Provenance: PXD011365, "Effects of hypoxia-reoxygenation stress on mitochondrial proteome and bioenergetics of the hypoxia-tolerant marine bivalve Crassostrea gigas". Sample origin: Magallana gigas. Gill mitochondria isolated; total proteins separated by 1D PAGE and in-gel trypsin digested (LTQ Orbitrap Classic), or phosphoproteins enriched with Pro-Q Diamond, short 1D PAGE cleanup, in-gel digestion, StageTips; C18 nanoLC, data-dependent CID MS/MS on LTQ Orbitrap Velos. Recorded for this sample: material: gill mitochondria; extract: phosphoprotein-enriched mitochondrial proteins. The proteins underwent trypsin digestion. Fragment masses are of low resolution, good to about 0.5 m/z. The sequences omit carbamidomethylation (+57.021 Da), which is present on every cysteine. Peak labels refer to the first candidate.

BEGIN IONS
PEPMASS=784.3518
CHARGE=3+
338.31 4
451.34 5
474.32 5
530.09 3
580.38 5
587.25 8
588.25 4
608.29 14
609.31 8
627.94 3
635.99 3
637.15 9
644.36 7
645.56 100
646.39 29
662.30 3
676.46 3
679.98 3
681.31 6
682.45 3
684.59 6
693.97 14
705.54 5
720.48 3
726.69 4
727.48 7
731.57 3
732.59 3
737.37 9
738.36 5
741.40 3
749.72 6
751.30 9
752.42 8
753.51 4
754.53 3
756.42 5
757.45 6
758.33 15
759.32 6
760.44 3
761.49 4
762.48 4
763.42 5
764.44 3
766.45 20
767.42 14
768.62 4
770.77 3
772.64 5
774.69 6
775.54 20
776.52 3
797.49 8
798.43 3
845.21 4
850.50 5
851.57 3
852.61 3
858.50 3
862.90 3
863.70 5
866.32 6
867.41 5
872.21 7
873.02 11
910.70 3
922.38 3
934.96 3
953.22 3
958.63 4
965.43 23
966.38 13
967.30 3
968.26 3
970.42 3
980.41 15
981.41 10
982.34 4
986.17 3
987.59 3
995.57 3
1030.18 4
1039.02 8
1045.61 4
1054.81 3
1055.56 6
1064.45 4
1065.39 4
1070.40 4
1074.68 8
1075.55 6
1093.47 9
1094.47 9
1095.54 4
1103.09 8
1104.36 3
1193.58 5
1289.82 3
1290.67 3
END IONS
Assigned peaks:
y5	608.29
y11-H2O 2+	645.56
b13 2+	693.97
y6	737.37
y6 13C	738.36
b14 2+	751.30
b7	758.33
b7 13C	759.32
y14 2+	797.49
y7	850.50
y7 13C	851.57
y8 or b17 2+	965.43
b18 2+	1039.02
y9	1064.45
b20-NH3 2+ or b20-H2O 2+	1094.47
b20 2+	1103.09
y10	1193.58
Best match: NKPASEMPSTDEVDLEWM(ox)AGK, probability 0.98
PTMs: oxidation on M18; Chemical formula: C99H155N25O37S2; Calculated monoisotopic mass: 2350.0457 Da; Error: -5.2 ppm; Explained intensity: 35%; Bond coverage: 9 of 20; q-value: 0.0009; Measured neutral mass: 2350.034 Da; Stretches of unproven order: N1-M7, P8-D11, W17-M18, A19-G20